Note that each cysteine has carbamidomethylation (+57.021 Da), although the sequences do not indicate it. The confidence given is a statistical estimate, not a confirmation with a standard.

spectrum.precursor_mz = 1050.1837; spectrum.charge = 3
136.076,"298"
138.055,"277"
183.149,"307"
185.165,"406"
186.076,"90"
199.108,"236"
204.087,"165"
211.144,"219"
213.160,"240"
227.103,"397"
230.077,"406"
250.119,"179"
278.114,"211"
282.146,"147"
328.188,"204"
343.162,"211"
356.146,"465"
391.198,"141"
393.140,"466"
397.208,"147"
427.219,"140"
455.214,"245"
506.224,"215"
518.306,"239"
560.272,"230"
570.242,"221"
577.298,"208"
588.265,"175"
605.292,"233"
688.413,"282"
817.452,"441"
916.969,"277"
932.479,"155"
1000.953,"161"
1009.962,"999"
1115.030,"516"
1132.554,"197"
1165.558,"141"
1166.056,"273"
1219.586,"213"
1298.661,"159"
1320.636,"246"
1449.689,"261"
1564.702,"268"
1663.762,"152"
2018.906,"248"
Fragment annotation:
518.306: y4
688.413: y6 +GI
817.452: y7 +E
932.479: y8 +D
1132.554: y10 +AE
1219.586: y11 +S
1320.636: y12 +T
1449.689: y13 +E
1564.702: y14 +D
1663.762: y15 +V
2018.906: y18 +PEE
1009.962: y18(2+)
1115.030: y20(2+) +PL
1165.558: y21(2+) +T
213.160: b2 +VL
328.188: b3 +D
605.292: b5 +NY
1000.953: y18-H2O(2+)
588.265: b5-NH3
185.165: a2
577.298: a5
183.149: internal PL-CO
199.108: internal TP
211.144: internal PL
227.103: internal PE
230.077: internal DN
250.119: internal NY-CO
278.114: internal NY
343.162: internal LDN
356.146: internal PEE
391.198: internal NYL
393.140: internal DNY
455.214: internal PEEV
506.224: internal LDNY
570.242: internal PEEVD
136.076: imm Y
1166.056: y21(2+) iso1
What it could be:
* VLDNYLTTPLPEEVDETSAEDEGISQRK	99%
Elemental formula: C134H214N34O53
Intensity explained: 87%
Bonds covered: 16 of 27
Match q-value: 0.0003
Precursor neutral mass: 3147.529 Da

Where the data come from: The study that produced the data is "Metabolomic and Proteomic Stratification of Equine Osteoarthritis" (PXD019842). Taxonomy: Equus caballus. Experimental condition: material: synovial fluid; extract: ProteoMiner depleted. Proteolysis: trypsin. Source instrument: Q Exactive.